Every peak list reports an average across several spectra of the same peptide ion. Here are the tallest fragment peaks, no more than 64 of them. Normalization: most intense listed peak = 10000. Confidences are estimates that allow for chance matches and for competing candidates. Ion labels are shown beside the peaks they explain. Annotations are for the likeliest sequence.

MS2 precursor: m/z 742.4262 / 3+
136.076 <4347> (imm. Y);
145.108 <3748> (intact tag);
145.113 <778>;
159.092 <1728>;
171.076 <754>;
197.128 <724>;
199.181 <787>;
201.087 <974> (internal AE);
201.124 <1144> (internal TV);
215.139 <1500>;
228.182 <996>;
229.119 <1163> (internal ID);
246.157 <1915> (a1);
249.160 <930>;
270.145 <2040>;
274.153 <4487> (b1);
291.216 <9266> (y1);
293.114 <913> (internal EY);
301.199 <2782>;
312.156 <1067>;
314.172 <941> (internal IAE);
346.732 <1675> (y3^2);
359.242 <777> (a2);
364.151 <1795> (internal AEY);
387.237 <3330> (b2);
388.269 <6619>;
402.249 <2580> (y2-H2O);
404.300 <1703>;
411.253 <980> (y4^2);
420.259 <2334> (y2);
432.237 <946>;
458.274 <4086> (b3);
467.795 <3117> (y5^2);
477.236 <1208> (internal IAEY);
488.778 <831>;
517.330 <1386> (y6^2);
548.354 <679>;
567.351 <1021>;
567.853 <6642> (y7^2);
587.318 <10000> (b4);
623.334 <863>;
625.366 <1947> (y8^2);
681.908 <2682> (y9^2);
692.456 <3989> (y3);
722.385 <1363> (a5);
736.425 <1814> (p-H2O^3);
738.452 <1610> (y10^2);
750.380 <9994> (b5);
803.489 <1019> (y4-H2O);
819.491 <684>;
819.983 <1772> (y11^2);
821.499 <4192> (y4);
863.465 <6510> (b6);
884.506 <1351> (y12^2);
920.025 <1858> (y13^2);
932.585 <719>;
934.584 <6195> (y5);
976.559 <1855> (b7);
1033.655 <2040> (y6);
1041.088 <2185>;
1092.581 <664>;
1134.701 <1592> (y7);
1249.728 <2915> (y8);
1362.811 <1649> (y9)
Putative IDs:
* (+144.10)-EIAEYIIDTVLEK(+144.10)EK(+144.10)	very strong
Mods: an iTRAQ 4-plex tag on the N-terminus, an iTRAQ 4-plex tag on K13 and an iTRAQ 4-plex tag on K15 | Chemical formula: C93[13C]9H169N20[15N]3O31 | Monoisotopic mass: 2224.2568 Da | Intensity explained: 80%

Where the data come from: Sample organism: Plasmodium falciparum. Fragmentation mode: HCD.